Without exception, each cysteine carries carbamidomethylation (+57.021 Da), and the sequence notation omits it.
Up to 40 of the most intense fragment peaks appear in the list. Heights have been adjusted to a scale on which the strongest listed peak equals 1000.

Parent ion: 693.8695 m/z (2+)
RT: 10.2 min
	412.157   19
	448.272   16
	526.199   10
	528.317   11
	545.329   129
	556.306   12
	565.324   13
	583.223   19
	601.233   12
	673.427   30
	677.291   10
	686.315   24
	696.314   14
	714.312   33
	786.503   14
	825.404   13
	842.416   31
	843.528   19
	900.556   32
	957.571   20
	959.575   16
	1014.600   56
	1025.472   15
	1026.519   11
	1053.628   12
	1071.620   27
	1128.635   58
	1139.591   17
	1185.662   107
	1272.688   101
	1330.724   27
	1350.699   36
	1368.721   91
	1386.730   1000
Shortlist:
- GGSGGGGGGGLKPSITK (prob. 0.99)
Modifications: none
Monoisotopic mass: 1385.7263 Da
Precursor mass error: -1.3 ppm
Bond coverage: 13 of 16
Protein match: Ras/Rap GTPase-activating protein SynGAP (Syngap1, F6SEU4)
Protein positions: 1116-1132
Organism: Mus musculus
Marked peaks: 448.272 [y4] | 545.329 [y5] | 673.427 [y6] | 786.503 [y7] | 843.528 [y8] | 900.556 [y9] | 957.571 [y10] | 1014.600 [y11] | 1071.620 [y12] | 1128.635 [y13] | 1185.662 [y14] | 1272.688 [y15] | 601.233 [b10] | 714.312 [b11] | 842.416 [b12] | 1139.591 [b15] | 556.306 [y13-NH3²⁺] | 412.157 [b7-H2O] | 526.199 [b9-H2O] | 583.223 [b10-H2O] | 696.314 [b11-H2O] | 1386.730 [parent]

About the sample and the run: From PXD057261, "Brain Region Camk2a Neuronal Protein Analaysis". The analysed material came from Mus musculus. Recorded for this sample: extract: BONCAT-labelled protein enrichment (DBCO beads). The peptides result from digestion with trypsin. The mass spectrometer was timsTOF Pro.